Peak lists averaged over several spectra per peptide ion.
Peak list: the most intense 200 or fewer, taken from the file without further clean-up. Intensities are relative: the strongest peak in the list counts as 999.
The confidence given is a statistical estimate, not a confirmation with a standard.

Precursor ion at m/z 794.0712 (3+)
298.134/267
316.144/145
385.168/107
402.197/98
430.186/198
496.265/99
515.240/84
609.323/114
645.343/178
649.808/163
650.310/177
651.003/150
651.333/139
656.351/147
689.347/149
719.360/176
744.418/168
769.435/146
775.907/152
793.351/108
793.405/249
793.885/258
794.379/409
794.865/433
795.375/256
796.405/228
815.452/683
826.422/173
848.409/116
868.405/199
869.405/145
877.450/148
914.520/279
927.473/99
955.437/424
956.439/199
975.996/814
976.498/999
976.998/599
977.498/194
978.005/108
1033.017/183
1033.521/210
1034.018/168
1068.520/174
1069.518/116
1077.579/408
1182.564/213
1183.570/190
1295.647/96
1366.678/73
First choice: DSLNPTTTIAAINLSGSDVHEPK
ID confidence: 99%
Modifications: none; Matched intensity: 54%; Backbone bonds with an ion: 13 of 22; Order taken from the database: D1-L3, G16-D18, V19-K23
Peak identities:
976.498  y19^2 iso1
975.996  y19^2
976.998  y19^2 iso2
955.437  y9
298.134  b3-18
1182.564  y11
1033.521  y20^2 iso1
868.405  y8
956.439  y9 iso1
430.186  b4
977.498  y19^2 iso3
1183.570  y11 iso1
1033.017  y20^2
719.360  y14^2
1068.520  y10
826.422  y16^2
1034.018  y20^2 iso2
775.907  y15^2
316.144  b3
869.405  y8 iso1
1069.518  y10 iso1
609.323  y5
927.473  y18^2
402.197  a4
1295.647  y12
1366.678  y13

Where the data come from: The analysed material came from Zea mays. The fragmentation method was CID.